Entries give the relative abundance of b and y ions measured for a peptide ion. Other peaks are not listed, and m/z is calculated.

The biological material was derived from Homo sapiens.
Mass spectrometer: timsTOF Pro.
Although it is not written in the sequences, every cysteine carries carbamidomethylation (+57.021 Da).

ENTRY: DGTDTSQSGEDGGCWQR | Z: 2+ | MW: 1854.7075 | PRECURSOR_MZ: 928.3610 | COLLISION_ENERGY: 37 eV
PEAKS
- 303.178 | 73 y2
- 577.210 | 67 b6
- 763.330 | 42 y6
- 792.301 | 74 b8
- 849.322 | 38 b9
- 1064.421 | 100 y9
$$$$

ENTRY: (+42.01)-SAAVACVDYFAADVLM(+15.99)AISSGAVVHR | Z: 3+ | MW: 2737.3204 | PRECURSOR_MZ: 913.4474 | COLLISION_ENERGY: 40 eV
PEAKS
- 272.124 | 94 b3
- 371.193 | 51 b4
- 411.246 | 49 y3
- 442.230 | 58 b5
- 510.315 | 38 y4
- 638.373 | 22 y6
- 678.377 | 100 y13^2
- 725.405 | 32 y7
- 735.890 | 60 y14^2
- 806.927 | 61 y16^2
- 812.437 | 35 y8
- 816.356 | 26 b8
- 925.521 | 36 y9
- 961.993 | 81 y18^2
- 979.419 | 37 b9
- 996.559 | 39 y10
- 1019.507 | 78 y19^2
- 1069.041 | 18 y20^2
- 1143.594 | 33 y11
- 1149.056 | 30 y21^2
- 1184.575 | 15 y22^2
- 1355.746 | 8 y13
$$$$

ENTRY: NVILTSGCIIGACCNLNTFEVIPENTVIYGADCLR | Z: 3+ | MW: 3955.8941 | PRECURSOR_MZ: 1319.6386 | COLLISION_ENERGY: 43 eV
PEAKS
- 563.261 | 84 y4
- 754.364 | 24 y13^2
- 854.383 | 49 y7
- 958.503 | 24 b9
- 967.467 | 100 y8
- 1066.535 | 55 y9
$$$$

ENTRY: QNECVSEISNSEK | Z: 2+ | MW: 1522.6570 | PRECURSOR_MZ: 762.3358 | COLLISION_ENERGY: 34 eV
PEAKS
- 363.187 | 70 y3
- 477.230 | 36 y4
- 532.182 | 100 b4
- 564.262 | 75 y5
- 631.250 | 76 b5
- 677.346 | 47 y6
- 718.282 | 56 b6
- 806.389 | 79 y7
- 893.421 | 62 y8
$$$$

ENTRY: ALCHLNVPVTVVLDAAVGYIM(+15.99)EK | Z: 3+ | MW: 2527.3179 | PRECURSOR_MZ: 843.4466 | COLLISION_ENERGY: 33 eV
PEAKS
- 423.191 | 39 y3
- 502.771 | 38 b9^2
- 536.275 | 6 y4
- 553.295 | 30 b10^2
- 595.302 | 29 b5
- 602.829 | 62 b11^2
- 613.310 | 86 y11^2
- 652.363 | 100 b12^2
- 699.338 | 97 y5
- 708.905 | 75 b13^2
- 709.345 | 13 b6
- 756.360 | 41 y6
- 766.419 | 62 b14^2
- 801.937 | 81 b15^2
- 808.413 | 29 b7
- 837.456 | 83 b16^2
- 855.428 | 30 y7
- 886.990 | 53 b17^2
- 910.497 | 39 y17^2
- 915.501 | 42 b18^2
- 926.465 | 61 y8
- 997.502 | 31 y9
- 1004.535 | 21 b9
- 1053.574 | 19 b20^2
- 1112.529 | 11 y10
- 1204.651 | 25 b11
- 1225.613 | 26 y11
- 1324.682 | 23 y12
$$$$

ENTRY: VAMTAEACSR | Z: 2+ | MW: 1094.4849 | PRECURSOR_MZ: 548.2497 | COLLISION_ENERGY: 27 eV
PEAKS
- 302.153 | 64 b3
- 422.182 | 63 y3
- 474.238 | 38 b5
- 493.219 | 39 y4
- 622.261 | 33 y5
- 693.298 | 100 y6
- 794.346 | 44 y7
- 921.380 | 30 b9
- 925.387 | 39 y8
- 996.424 | 33 y9
$$$$

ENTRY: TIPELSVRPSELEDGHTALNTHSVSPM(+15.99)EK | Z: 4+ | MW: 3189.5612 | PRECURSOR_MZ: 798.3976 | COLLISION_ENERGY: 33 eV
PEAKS
- 520.244 | 53 y4
- 706.344 | 82 y6
- 793.376 | 62 y7
- 812.891 | 100 y15^2
- 870.404 | 35 y16^2
- 930.435 | 41 y8
- 966.987 | 72 b18^2
- 991.468 | 72 y18^2
- 1031.483 | 21 y9
- 1055.989 | 23 y19^2
$$$$

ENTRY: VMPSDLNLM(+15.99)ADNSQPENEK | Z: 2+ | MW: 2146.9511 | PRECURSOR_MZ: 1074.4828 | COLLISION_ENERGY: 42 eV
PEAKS
- 616.294 | 100 y5
- 643.312 | 15 b6
- 757.355 | 63 b7
- 870.439 | 63 b8
- 1278.527 | 9 y11
$$$$

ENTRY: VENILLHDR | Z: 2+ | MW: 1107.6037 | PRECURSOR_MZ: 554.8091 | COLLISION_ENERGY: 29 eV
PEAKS
- 229.118 | 41 b2
- 290.146 | 53 y2
- 343.161 | 36 b3
- 427.205 | 24 y3
- 456.245 | 43 b4
- 540.289 | 100 y4
- 569.329 | 15 b5
- 653.373 | 79 y5
- 682.413 | 35 b6
- 766.457 | 13 y6
- 819.472 | 16 b7
- 880.500 | 27 y7
- 1009.543 | 22 y8
$$$$

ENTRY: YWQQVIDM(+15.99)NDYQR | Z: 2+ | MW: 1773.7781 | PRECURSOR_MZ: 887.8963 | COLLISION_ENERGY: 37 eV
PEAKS
- 350.150 | 55 b2
- 466.241 | 63 y3
- 478.208 | 46 b3
- 581.268 | 33 y4
- 606.267 | 77 b4
- 695.311 | 100 y5
- 705.336 | 42 b5
- 818.420 | 40 b6
- 842.346 | 59 y6
- 957.373 | 47 y7
- 1070.457 | 33 y8
- 1169.526 | 42 y9
- 1297.584 | 6 y10
$$$$

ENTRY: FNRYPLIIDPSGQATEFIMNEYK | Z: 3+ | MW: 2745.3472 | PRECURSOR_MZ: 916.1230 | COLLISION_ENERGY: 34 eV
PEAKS
- 396.214 | 100 b6^2
- 452.756 | 98 b7^2
- 566.811 | 89 b9^2
- 684.302 | 64 y5
- 751.394 | 97 b13^2
- 786.912 | 90 b14^2
- 791.420 | 38 b6
- 797.386 | 44 y6
- 807.877 | 54 y14^2
- 865.391 | 8 y15^2
- 901.957 | 53 b16^2
- 904.504 | 15 b7
- 944.455 | 24 y7
- 1032.033 | 93 b18^2
- 1132.615 | 41 b9
$$$$